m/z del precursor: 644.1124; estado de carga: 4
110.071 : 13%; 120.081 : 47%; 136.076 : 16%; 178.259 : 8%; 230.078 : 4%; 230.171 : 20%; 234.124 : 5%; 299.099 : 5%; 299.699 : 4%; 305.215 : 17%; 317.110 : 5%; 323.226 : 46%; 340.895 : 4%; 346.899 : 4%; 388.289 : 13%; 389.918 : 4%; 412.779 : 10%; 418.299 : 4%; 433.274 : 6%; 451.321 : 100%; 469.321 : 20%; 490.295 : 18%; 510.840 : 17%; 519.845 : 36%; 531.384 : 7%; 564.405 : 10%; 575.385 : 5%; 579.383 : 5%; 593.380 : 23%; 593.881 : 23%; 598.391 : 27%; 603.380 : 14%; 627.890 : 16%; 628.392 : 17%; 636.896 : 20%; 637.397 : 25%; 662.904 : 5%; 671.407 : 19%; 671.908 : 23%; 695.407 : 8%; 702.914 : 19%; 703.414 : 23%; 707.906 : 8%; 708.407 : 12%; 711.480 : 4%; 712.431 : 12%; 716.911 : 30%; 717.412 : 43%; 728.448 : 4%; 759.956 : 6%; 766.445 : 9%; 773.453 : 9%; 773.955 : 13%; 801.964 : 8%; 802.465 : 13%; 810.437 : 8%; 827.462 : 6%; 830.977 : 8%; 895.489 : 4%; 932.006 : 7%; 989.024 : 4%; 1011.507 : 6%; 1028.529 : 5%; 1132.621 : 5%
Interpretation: [+304.2071]-SK[+304.2071]LTFSC[+57.0215]LGGSDNFK[+304.2071]
Probability: 0.99
Formula: C96[13C]21H188N22[15N]6O33S | Cleavages seen: 12 of 14 | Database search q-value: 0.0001 | Protein match: Prostaglandin E synthase 3 (Ptges3, Q9R0Q7) | Location: 34-48 | Stretches of unproven order: S1-K2, G10-S11
Assigned peaks:
Imm-F	120.081
int(DN)	230.078
int(SDN-H2O)	299.099
y2++	299.699
cleaved tag	305.215
int(SDN)	317.110
b2++	412.779
y1+	451.321
b3++	469.321
b4-H2O++	510.840
b4++	519.845
b5++	593.380
b5++ isotope	593.881
y2+	598.391
b6-H2O++	627.890
b6-H2O++ isotope	628.392
b6++	636.896
b6++ isotope	637.397
y3-NH3+	695.407
b7-H2O++	707.906
b7-H2O++ isotope	708.407
y3+	712.431
b7++	716.911
b7++ isotope	717.412
b8++	773.453
b8++ isotope	773.955
b9++	801.964
b9++ isotope	802.465
y4-NH3+	810.437
y4+	827.462
y7-NH3+	1011.507
y7+	1028.529

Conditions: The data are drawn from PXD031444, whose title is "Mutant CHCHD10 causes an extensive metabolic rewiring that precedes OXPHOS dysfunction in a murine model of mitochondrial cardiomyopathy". Sampled organism(s): Mus musculus. Peptides were produced with trypsin as the protease. For these measurements the instrument was Orbitrap Fusion Lumos and fragmentation was done by HCD.